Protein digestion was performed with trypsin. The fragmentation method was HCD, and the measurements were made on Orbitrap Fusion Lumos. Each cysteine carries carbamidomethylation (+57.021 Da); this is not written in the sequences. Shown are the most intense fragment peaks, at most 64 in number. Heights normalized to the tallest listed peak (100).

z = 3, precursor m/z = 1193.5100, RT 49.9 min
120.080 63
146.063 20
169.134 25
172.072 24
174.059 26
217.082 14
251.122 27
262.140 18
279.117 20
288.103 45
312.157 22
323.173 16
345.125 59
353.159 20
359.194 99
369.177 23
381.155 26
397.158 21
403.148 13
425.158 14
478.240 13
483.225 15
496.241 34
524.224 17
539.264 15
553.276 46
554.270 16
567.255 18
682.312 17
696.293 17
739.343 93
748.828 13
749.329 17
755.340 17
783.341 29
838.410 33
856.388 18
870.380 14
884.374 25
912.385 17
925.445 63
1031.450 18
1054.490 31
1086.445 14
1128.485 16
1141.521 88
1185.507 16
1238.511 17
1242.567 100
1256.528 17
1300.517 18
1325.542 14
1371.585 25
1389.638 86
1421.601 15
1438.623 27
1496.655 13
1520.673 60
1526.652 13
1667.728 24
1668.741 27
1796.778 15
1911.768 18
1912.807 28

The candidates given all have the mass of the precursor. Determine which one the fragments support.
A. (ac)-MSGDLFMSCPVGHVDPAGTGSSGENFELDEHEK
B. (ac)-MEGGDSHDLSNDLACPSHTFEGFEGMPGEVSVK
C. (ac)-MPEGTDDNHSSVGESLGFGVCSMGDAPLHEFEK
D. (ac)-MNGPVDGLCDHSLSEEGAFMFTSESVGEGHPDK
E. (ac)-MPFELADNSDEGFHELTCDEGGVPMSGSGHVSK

D
Matched fragment ions of the b and y series: 2 for A, 1 for B, 2 for C, 20 for D and 1 for E.

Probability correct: 0.99
Ion assignments:
| m/z | ion |
|---|---|
| 120.08 | imm. F |
| 146.06 | a1 |
| 172.07 | int. NG |
| 174.06 | b1 |
| 217.08 | int. SE |
| 251.12 | int. FM-CO |
| 262.14 | y2 |
| 279.12 | int. FM |
| 288.10 | b2 |
| 312.16 | int. PVD |
| 345.13 | b3 |
| 359.19 | y3 |
| 369.18 | int. GPVD |
| 381.16 | int. GEGH |
| 403.15 | int. SEEG |
| 425.16 | b4-NH3 |
| 478.24 | y4-H2O |
| 524.22 | b5-NH3 |
| 553.28 | y5 |
| 682.31 | y6 |
| 739.34 | y7 |
| 838.41 | y8 |
| 925.45 | y9 |
| 1054.49 | y10 |
| 1086.45 | b20-H2O²⁺ |
| 1141.52 | y11 |
| 1238.51 | b11 |
| 1242.57 | y12 |
| 1325.54 | b12 |
| 1389.64 | y13 |
| 1421.60 | b13-NH3 |
| 1438.62 | b13 |
| 1520.67 | y14 |
| 1667.73 | y15 |
| 1668.74 | y15 13C |
| 1911.77 | b18 |